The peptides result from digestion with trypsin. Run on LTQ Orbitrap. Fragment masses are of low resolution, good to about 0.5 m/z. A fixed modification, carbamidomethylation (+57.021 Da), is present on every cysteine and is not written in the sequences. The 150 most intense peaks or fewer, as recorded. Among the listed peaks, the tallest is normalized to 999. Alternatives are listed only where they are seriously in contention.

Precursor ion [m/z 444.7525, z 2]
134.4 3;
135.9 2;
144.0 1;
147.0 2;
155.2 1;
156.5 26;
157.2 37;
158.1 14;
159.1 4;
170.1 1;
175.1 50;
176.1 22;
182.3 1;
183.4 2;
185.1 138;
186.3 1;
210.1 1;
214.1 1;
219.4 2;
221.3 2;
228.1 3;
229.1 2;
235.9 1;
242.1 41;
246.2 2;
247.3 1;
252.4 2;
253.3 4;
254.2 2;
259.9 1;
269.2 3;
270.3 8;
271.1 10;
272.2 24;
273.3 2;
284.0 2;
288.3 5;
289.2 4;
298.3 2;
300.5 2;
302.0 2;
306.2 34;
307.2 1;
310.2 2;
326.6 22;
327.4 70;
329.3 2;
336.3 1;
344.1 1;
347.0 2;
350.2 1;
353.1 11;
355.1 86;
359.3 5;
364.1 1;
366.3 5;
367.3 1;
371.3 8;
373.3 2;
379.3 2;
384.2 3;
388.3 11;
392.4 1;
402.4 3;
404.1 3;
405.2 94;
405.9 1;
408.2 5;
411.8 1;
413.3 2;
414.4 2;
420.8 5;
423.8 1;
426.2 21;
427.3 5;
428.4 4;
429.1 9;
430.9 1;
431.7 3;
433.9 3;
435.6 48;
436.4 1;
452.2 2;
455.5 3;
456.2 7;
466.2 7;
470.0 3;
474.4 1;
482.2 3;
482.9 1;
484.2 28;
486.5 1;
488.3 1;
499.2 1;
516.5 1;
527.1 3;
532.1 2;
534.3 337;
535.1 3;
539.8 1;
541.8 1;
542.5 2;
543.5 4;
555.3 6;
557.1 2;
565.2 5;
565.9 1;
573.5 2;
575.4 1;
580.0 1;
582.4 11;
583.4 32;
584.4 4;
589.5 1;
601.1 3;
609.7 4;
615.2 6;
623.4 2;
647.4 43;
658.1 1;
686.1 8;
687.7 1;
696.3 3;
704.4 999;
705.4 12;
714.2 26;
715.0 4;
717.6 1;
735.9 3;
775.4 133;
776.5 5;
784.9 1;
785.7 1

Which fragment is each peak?
175.1 y1+ +R
306.2 y2+ +M
405.2 y3+ +V
534.3 y4+ +E
647.4 y5+ +L
704.4 y6+ +G
775.4 y7+ +A
185.1 b2+ +IA
242.1 b3+ +G
355.1 b4+ +L
484.2 b5+ +E
583.4 b6+ +V
714.2 b7+ +M
535.1 y4+ isotope
584.4 b6+ isotope
705.4 y6+ isotope
776.5 y7+ isotope

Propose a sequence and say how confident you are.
{"IAGLEVMR": "confident"}